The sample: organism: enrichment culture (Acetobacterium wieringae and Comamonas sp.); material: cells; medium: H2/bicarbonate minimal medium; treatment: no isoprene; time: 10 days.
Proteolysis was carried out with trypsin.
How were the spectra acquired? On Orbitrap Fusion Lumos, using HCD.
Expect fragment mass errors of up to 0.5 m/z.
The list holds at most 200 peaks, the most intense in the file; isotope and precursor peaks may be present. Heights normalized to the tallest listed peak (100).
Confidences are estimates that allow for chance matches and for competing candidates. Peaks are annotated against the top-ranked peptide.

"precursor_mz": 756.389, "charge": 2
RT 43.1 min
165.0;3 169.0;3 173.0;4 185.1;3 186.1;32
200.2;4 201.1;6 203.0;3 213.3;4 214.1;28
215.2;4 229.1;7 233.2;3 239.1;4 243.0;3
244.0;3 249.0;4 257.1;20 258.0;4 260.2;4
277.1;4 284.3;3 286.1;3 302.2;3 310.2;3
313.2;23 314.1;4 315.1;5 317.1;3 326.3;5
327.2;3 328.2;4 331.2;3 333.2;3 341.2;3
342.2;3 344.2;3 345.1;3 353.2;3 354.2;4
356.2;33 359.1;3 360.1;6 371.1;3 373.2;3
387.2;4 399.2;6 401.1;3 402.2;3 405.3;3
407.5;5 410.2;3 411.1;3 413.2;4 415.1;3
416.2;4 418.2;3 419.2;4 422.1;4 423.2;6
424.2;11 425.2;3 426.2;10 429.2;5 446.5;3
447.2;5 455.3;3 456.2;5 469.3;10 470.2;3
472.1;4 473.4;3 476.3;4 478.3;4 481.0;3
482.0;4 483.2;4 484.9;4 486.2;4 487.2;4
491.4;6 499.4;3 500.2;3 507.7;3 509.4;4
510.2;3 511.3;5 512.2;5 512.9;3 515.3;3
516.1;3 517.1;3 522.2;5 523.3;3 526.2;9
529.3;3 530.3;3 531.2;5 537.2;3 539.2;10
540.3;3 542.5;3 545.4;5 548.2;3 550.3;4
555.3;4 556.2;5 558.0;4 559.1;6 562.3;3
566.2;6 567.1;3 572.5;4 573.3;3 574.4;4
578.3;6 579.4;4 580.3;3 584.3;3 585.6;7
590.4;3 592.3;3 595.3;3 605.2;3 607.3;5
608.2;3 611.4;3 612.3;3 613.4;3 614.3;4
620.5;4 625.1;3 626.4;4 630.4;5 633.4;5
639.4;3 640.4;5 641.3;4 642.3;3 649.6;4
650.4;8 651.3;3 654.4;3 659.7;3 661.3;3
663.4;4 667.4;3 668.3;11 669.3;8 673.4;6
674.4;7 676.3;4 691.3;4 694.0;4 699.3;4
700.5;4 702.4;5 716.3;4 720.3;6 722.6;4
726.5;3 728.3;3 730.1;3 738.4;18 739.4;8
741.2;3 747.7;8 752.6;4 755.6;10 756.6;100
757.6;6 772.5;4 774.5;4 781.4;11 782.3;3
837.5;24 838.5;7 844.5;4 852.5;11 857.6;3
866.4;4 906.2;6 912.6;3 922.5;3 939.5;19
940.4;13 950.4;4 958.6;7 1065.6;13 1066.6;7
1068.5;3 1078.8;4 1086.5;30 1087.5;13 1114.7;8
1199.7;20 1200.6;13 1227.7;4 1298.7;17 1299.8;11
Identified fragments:
310.2	y2 +YK
424.2	y3 +N
539.2	y4 +D
668.3	y5 +E
781.4	y6 +I
852.5	y7 +A
939.5	y8 +S
1086.5	y9 +F
1199.7	y10 +L
1298.7	y11 +V
214.1	b2 +NV
313.2	b3 +V
573.3	b5 +LF
844.5	b8 +SAI
555.3	b5-H2O
186.1	a2
545.4	a5
425.2	y3 isotope
540.3	y4 isotope
782.3	y6 isotope
940.4	y8 isotope
1087.5	y9 isotope
1200.6	y10 isotope
1299.8	y11 isotope
What it could be: {"NVVLFSAIEDNYK": "99%"}
PTMs: none
Explained intensity: 25%
Bonds covered: 10 of 12
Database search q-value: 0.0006
Neutral mass: 1510.763 Da
Order not fixed by the main ion series: N1-V2, Y12-K13